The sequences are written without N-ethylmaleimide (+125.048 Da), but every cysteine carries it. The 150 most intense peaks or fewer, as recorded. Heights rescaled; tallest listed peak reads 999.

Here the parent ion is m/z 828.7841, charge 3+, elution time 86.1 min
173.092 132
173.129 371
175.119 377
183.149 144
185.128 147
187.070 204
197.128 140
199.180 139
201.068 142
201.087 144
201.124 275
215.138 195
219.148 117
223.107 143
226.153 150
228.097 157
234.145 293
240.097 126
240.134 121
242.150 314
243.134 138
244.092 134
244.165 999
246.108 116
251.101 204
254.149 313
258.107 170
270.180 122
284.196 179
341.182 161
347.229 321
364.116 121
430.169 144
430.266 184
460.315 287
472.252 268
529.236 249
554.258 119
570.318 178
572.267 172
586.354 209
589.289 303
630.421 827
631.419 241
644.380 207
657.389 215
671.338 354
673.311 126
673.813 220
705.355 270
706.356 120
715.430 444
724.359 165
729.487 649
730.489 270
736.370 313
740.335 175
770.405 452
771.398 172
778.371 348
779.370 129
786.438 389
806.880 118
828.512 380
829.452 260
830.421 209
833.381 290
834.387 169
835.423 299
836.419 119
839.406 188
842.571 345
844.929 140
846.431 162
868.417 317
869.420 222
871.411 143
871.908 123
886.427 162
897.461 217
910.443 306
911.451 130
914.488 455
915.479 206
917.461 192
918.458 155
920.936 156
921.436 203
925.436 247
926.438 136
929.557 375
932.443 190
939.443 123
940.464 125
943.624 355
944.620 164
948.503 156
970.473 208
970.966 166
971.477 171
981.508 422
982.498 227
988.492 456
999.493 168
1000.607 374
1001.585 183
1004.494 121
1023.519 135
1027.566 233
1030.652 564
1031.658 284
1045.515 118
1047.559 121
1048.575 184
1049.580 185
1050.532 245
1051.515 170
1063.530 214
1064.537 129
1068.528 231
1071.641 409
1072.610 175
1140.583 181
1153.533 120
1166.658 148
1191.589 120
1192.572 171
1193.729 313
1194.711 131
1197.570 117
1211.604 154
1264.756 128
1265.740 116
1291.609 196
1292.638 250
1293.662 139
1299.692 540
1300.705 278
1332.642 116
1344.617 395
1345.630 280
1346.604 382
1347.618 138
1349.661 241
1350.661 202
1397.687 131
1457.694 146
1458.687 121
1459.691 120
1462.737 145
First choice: AEKQDVVFSSEAYSTLVGLLLSK
Probability correct: 0.90
Precursor error: +5.9 ppm
Explained intensity: 20%
Bond coverage: 14 of 22
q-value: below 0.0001
Source protein: Leucine-rich PPR motif-containing protein, mitochondrial (Lrpprc, Q5SGE0)
Protein positions: 1057-1079
Residues the ladder does not order: A1-E2, K3-D5, F8-E11, G18-L19, S22-K23
Peak labels: 630.421 (y6+), 729.487 (y7+), 1030.652 (y10+), 770.405 (b7+), 943.624 (y9+), 671.338 (b6+), 842.571 (y8+), 347.229 (y3+), 1193.729 (y11+), 234.145 (y2+), 460.315 (y4+), 1031.658 (y10+ isotope), 730.489 (y7+ isotope), 631.419 (y6+ isotope), 1291.609 (b12+), 284.196 (internal GLL), 572.267 (b5+), 944.620 (y9+ isotope), 201.087 (b2+), 173.092 (a2+), 1264.756 (y12+), 270.180 (internal LVG), 554.258 (b5-H2O+)

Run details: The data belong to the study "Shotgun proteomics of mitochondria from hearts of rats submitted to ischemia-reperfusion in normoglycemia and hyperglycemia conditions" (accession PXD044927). The biological material was derived from Rattus norvegicus. The sample: material: cardiac mitochondria; treatment: ex vivo ischemia-reperfusion; medium: hyperglycemic Krebs-Henseleit buffer. Cleaved with trypsin. Acquisition instrument: Q Exactive HF.